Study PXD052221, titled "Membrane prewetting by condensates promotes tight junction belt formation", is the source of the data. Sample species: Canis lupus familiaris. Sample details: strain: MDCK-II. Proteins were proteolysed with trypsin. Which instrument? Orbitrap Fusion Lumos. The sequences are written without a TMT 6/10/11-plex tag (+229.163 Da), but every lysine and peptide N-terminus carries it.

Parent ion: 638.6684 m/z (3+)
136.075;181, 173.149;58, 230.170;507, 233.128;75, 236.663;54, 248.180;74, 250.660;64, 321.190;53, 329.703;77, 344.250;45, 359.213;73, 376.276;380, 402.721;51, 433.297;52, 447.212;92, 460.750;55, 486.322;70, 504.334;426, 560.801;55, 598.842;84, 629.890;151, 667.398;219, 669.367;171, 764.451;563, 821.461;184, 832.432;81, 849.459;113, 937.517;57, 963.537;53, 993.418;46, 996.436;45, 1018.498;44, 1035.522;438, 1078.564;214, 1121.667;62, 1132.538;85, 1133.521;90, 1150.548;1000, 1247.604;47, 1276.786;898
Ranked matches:
1. RNWYADDPYQK, probability 0.99
Modified residues: only the fixed ones
Molecular formula: C82[13C]8H130N20[15N]2O24
Calculated monoisotopic mass: 1912.9837 Da
Error: -0.2 ppm
Matched intensity: 67%
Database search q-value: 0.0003
Protein match: Large ribosomal subunit protein bL35m (MRPL35, A0A8C0MRZ0)
Species: Canis lupus
Stretches of unproven order: R1-N2, W3-Y4
Fragment matches: {"y1": 376.276, "y2": 504.334, "y3": 667.398, "y4": 764.451, "b2²⁺": 250.660, "b4": 849.459, "b5²⁺": 460.750, "b6": 1035.522, "b7": 1150.548, "b8": 1247.604, "y2-H2O": 486.322, "b3-NH3": 669.367, "b4-NH3": 832.432, "b6-NH3": 1018.498, "b7-H2O": 1132.538, "b7-NH3": 1133.521, "a4": 821.461, "Y immonium": 136.075, "cleaved tag": 230.170}